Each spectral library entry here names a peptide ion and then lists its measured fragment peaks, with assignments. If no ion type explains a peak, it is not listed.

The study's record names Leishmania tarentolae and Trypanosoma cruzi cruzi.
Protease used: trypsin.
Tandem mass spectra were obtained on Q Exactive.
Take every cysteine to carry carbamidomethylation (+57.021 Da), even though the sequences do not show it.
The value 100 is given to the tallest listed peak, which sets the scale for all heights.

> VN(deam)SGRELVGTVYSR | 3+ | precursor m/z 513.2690
[136.076,13.9] <imm Y>; [175.118,17.9] <y1+>
[408.187,7.2] <y3-NH3+>; [425.212,26.9] <y3+>
[524.282,10.0] <y4+>; [618.834,6.5] <y11++>
[625.332,6.5] <y5+>; [644.298,9.3] <b6+>
[662.349,45.3] <y12++>; [682.349,49.5] <y6+>
[710.860,13.5] <y13-H2O++>; [719.866,100.0] <y13++>
[757.385,23.1] <b7+>; [781.421,6.5] <y7+>
ID confidence: 99%